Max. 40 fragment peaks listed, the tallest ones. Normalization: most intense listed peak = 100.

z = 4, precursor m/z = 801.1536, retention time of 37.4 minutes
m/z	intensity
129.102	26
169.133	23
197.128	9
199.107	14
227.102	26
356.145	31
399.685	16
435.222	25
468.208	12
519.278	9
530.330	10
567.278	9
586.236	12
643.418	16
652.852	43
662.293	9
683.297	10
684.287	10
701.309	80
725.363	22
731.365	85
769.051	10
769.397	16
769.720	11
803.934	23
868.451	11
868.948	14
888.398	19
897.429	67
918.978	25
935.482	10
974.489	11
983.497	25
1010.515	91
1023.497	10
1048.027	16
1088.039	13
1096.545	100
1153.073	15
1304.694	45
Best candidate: KEGEEQPVLPEETESSKPGPSAHDLAAQLK (good, 90%)
Chemical formula: C137H221N37O51
Calculated monoisotopic mass: 3200.5837 Da
Precursor error: +0.5 ppm
Backbone bonds with an ion: 12 of 29
Source protein: E3 ubiquitin-protein ligase UBR5 (UBR5, O95071)
Location: 2120-2149
Taxon: Homo sapiens
Labelled peaks:
y1-H2O	129.102
internal-PV-CO	169.133
internal-PV	197.128
internal-PE-CO	199.107
internal-PE	227.102
internal-PEE	356.145
b7(2+)	399.685
y5	530.330
internal-PEETE	586.236
y6	643.418
y13(2+)	652.852
b6-H2O	683.297
b6-NH3	684.287
b6	701.309
y21(3+)	731.365
y16(2+)	803.934
y17(2+)	868.451
y17(2+)+i	868.948
b8	897.429
y18(2+)	918.978
y19-H2O(2+)	974.489
y19(2+)	983.497
b9	1010.515
y20(2+)	1048.027
y21-NH3(2+)	1088.039
y21(2+)	1096.545
y13	1304.694

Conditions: Source organism: Homo sapiens. Proteins were proteolysed with trypsin. Fragmentation was done with HCD.